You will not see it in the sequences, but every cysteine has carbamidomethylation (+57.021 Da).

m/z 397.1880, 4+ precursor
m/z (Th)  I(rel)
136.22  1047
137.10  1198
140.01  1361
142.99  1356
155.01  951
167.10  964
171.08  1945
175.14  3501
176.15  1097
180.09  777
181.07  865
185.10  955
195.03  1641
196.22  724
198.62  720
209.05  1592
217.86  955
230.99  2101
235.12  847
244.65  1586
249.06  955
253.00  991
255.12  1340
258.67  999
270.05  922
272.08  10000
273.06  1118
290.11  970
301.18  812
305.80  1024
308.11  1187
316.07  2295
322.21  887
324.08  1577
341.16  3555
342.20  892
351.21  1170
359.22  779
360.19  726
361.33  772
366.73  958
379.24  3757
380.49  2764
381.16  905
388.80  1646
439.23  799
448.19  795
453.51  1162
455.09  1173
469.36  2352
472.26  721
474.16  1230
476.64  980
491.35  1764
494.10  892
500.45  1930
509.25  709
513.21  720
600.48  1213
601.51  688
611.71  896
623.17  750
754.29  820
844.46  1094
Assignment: KHGLAHDEMKS[+79.9663]PR
Confidence in the match: 99%
Modified residues: phosphorylation on S11
Molecular formula: C63H105N22O22PS
Mass error: -0.2 ppm
Share of listed intensity explained: 30%
Source protein: Thyroid hormone receptor-associated protein 3 (THRAP3, Q9Y2W1)
Position in protein: 688-700
Neutral mass: 1584.723 Da
Order not fixed by the main ion series: K1-D7, E8-K10
Ion assignments: 175.14: y1; 255.12: y2-17; 272.08: y2; 341.16: y3-98; 380.49: b7^2+; 439.23: y3; 469.36: y4-98; 491.35: y8-98^2+; 600.48: y5-98

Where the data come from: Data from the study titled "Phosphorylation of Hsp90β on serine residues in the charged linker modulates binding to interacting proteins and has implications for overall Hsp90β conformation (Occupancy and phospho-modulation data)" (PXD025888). Origin (species): Homo sapiens. MS used: Orbitrap Fusion. Fragment masses are of low resolution, good to about 0.5 m/z.